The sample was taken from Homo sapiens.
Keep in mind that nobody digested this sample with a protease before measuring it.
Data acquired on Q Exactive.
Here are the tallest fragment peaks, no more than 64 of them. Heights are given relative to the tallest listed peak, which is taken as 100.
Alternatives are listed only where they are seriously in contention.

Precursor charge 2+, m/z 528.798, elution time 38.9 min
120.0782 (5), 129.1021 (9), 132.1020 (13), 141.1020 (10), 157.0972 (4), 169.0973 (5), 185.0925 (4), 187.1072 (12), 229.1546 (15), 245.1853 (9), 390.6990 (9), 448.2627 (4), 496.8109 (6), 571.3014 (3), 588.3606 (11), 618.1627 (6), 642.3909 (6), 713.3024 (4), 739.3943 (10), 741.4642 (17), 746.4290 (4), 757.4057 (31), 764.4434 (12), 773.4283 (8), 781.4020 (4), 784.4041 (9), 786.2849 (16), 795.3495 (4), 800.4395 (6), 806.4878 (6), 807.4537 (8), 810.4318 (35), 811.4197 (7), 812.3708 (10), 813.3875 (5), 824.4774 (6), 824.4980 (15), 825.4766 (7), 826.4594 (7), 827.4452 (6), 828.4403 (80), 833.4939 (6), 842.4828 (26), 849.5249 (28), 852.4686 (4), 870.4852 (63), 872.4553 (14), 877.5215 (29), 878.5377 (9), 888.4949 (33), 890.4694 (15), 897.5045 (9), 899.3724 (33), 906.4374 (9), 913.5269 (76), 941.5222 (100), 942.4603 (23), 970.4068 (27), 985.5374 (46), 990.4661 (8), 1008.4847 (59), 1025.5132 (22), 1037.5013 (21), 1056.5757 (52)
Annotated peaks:
229.1546: y2 +LP
642.3909: y6
741.4642: y7 +V
888.4949: y8 +M(+15.99)
985.5374: y9 +P
169.0973: b2 +AP
571.3014: b5 +M(+15.99)VR
828.4403: b8 +VGT
941.5222: b9 +L
824.4980: y8-CH4SO
870.4852: y8-H2O
764.4434: b8-CH4SO
810.4318: b8-H2O
811.4197: b8-NH3
877.5215: b9-CH4SO
141.1020: a2
800.4395: a8
913.5269: a9
Best candidate: APM(+15.99)VRVGTLP
Chance of being right: 0.99
Molecular formula: C46H81N13O13S
Bonds covered: 7 of 9
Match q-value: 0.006
Protein match: tRNA-dihydrouridine(20) synthase [NAD(P)+]-like (DUS2, Q9NX74)